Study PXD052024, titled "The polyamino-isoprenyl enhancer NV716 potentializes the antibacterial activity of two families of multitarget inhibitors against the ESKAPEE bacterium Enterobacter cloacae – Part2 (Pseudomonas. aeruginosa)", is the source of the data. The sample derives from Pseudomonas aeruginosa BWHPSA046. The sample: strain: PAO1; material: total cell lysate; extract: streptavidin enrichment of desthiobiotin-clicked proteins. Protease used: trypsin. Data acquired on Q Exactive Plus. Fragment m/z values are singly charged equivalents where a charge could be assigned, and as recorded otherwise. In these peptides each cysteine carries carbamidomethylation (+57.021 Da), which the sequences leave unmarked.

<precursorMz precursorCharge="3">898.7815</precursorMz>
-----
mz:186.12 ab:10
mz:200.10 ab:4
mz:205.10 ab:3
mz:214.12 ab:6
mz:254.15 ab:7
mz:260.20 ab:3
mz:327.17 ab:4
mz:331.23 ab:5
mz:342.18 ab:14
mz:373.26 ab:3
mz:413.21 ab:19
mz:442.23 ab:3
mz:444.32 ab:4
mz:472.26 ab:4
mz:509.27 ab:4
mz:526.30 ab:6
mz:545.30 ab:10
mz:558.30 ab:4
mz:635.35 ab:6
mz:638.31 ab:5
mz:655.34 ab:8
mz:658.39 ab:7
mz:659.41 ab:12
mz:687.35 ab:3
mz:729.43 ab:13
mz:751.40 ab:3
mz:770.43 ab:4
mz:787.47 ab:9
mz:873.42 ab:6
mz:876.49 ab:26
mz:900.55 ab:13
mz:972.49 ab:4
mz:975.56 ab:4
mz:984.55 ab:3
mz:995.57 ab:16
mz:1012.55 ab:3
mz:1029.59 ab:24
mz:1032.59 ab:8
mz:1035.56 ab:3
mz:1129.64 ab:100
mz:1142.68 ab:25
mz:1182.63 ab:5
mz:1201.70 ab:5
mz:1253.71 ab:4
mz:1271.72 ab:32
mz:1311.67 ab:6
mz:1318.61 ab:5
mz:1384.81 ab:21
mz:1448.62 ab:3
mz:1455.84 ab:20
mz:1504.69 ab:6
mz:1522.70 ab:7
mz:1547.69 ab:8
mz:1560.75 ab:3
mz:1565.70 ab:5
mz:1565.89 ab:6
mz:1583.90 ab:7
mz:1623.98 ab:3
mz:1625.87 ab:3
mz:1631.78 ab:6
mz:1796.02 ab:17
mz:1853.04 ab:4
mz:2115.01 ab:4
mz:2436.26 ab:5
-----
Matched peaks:
545.30  y5
658.39  y6 +I
729.43  y7 +A
876.49  y8 +F
975.56  y9 +V
1032.59  y10 +G
1129.64  y11 +P
2115.01  y19
205.10  b2 +GF
1565.70  b13
1448.62  b12-H2O
1547.69  b13-H2O
254.15  internal VPG
472.26  internal PGVFA
Best match: GFIYVDDHCK(carb)TSVPGVFAIGDVVR (confidence 40%)
Measured neutral mass: 2693.323 Da